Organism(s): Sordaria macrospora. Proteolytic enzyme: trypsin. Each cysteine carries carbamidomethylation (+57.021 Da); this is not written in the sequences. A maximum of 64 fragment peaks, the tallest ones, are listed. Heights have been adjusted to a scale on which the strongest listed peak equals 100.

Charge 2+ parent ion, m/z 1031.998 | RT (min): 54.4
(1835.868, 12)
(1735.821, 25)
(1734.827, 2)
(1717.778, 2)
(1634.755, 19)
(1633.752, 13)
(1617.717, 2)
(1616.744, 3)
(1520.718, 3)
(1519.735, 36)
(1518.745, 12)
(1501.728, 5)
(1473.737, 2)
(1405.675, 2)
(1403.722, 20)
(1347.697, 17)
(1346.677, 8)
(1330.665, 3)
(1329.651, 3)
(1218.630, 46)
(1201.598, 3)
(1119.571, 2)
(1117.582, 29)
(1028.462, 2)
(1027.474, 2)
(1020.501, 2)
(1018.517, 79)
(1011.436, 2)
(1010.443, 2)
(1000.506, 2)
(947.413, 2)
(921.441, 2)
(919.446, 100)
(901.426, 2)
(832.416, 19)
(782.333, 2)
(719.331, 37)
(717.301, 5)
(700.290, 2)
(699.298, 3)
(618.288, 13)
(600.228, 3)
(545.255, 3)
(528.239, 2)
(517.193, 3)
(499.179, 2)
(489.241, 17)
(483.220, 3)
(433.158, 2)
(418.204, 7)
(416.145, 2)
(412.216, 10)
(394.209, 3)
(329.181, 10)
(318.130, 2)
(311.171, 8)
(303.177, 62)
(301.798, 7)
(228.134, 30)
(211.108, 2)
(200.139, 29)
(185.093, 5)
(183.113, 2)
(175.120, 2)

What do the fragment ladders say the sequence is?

Neutral precursor mass: 2061.981 Da, from m/z 1031.998 at charge 2+.

y ions in order from the C-terminus, measured from water plus a proton (19.018):
y1 175.120: +156.102 = R
y2 303.177: +128.057 = Q
y3 418.204: +115.027 = D
y4 489.241: +71.037 = A
y5 618.288: +129.047 = E
y6 719.331: +101.043 = T
y7 832.416: +113.085 = L/I
y8 919.446: +87.030 = S
y9 1018.517: +99.071 = V
y10 1117.582: +99.065 = V
y11 1218.630: +101.048 = T
y12 1346.677: +128.047 = Q
y14 1518.745: +172.068 = tentatively A + T, or D + G, order unknown
y16 1734.827: +216.082 = tentatively D + T, or E + S, order unknown
y17 1835.868: +101.041 = T
Remainder from the last y ion to MH+: 227.12 = tentatively A + R, or L/I + N, or Q + V, order unknown

Take a proton (1.007) as the start and read the b series from the N-terminus:
b2 228.134: +227.127 = tentatively A + R, or L/I + N, or Q + V, order unknown
b3 329.181: +101.047 = T
b5 545.255: +216.074 = tentatively D + T, or E + S, order unknown
b7 717.301: +172.046 = tentatively D + G, order unknown

Combined: (227.127 Da)T(216.074 Da)(172.046 Da)QTVVSLTEADQR. These steps give only the mass of each gap. L is written for L/I.

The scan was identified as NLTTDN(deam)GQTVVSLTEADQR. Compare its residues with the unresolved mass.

NL accounts for the 227.127 gap (calc. 227.127).
TD accounts for the 216.074 gap (calc. 216.075).
N(deam)G accounts for the 172.046 gap (calc. 172.048).
The whole peptide comes to 2061.981 Da, against 2061.981 measured.

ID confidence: almost certain, 99%
Fragment matches:
175.120: y1
303.177: y2
418.204: y3
489.241: y4
618.288: y5
719.331: y6
832.416: y7
919.446: y8
1018.517: y9
1117.582: y10
1218.630: y11
1346.677: y12
1403.722: y13
1518.745: y14
1633.752: y15
1734.827: y16
1835.868: y17
228.134: b2
329.181: b3
545.255: b5
717.301: b7
901.426: y8-H2O
1000.506: y9-H2O
1201.598: y11-NH3
1329.651: y12-NH3
1616.744: y15-NH3
1717.778: y16-NH3
211.108: b2-NH3
311.171: b3-H2O
412.216: b4-H2O
699.298: b7-H2O
1027.474: b10-H2O
1028.462: b10-NH3
200.139: a2
318.130: internal TTD
433.158: internal TTDN(deam)
1330.665: y12-NH3 iso1
1634.755: y15 iso1